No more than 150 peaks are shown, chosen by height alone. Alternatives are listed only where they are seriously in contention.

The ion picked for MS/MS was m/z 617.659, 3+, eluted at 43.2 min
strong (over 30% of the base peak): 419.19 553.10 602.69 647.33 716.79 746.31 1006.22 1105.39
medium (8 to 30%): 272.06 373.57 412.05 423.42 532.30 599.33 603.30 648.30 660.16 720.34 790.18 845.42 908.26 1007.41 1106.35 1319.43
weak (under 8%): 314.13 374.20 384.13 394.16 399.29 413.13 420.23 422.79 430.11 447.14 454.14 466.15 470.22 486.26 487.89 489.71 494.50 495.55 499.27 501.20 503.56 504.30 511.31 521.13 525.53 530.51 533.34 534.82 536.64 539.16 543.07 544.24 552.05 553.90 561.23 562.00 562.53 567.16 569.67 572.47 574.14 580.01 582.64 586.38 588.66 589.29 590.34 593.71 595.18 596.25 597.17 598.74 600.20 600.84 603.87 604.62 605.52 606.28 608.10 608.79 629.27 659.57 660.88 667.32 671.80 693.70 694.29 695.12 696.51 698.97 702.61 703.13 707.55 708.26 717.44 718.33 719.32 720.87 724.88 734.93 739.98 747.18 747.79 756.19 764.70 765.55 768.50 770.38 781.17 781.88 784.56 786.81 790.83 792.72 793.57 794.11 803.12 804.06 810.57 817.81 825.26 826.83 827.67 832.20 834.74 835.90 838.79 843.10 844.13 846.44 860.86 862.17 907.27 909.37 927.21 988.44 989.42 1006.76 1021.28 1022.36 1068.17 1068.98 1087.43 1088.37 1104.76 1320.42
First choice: GSGPLPADDPVVVDIFPR
Assignment confidence: secure
Modified residues: none
Chemical formula: C84H131N21O26
Calculated mass: 1849.9574 Da
Intensity explained: 68%
Bonds covered: 9 of 17
Protein match: Peptidase M24 family protein (Homolog to Xaa-Prodipeptidase) (pepQ2, Q9HQC0)
Location: 228-245
Residues whose order the peaks leave open: G1-L5, P6-D8, D9-P10, P17-R18
Fragment annotation: y(2) = 272.06; y(6)^2 = 373.57; b(5)-H2O = 394.16; b(5) = 412.05; b(5) iso1 = 413.13; y(3) = 419.19; y(3) iso1 = 420.23; y(7)^2 = 423.42; y(4) = 532.30; y(4) iso1 = 533.34; b(12)^2 = 553.10; b(13)^2 = 602.69; y(5) = 647.33; y(5) iso1 = 648.30; b(14)^2 = 660.16; b(8) = 695.12; b(15)^2 = 716.79; y(13)^2 = 720.34; y(6) = 746.31; y(6) iso1 = 747.18; b(16)^2 = 790.18; y(7) = 845.42; y(7) iso1 = 846.44; b(10) = 907.27; b(11) = 1006.22; b(12) = 1105.39; b(12) iso1 = 1106.35; b(14) = 1319.43; b(14) iso1 = 1320.42

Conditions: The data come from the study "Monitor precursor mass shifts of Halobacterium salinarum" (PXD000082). The study's record names Halobacterium salinarum and Homo sapiens. Cells lysed; gas vesicles removed by flotation and ultracentrifugation (GV-depleted lysate); proteins trypsin-digested, C18 spin-column cleanup; LC-MS/MS on LTQ-Orbitrap XL, SEQUEST search. Sample conditions: strain: NRC-1; material: gas vesicle-depleted cell lysate; medium: complex Halobacterium medium with trace metals (CM+). Protein digestion was performed with trypsin. Fragment ions were generated by CID. Low-resolution MS/MS; allow 0.5 m/z on fragment masses.